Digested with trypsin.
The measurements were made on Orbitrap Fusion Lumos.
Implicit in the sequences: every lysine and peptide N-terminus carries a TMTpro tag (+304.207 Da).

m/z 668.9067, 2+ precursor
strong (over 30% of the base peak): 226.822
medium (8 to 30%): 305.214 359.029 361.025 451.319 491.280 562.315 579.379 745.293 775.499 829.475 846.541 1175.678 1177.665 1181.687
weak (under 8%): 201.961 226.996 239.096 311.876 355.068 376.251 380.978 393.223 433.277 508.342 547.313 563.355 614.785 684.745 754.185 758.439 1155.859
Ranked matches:
#1 ADAPVAGK - 99%
Modified residues: only the fixed ones
Elemental formula: C47[13C]14H103N11[15N]4O17
Monoisotopic mass: 1335.8007 Da
Intensity explained: 30%
Cleavages seen: 6 of 7
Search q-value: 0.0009
Order taken from the database: P4-V5
Assignments: b2 at 491.280; y5 at 775.499; y6 at 846.541; y3 at 579.379; y1 at 451.319; intact tag at 305.214; b6 at 829.475; b3 at 562.315; b1 at 376.251; b5 at 758.439; y2 at 508.342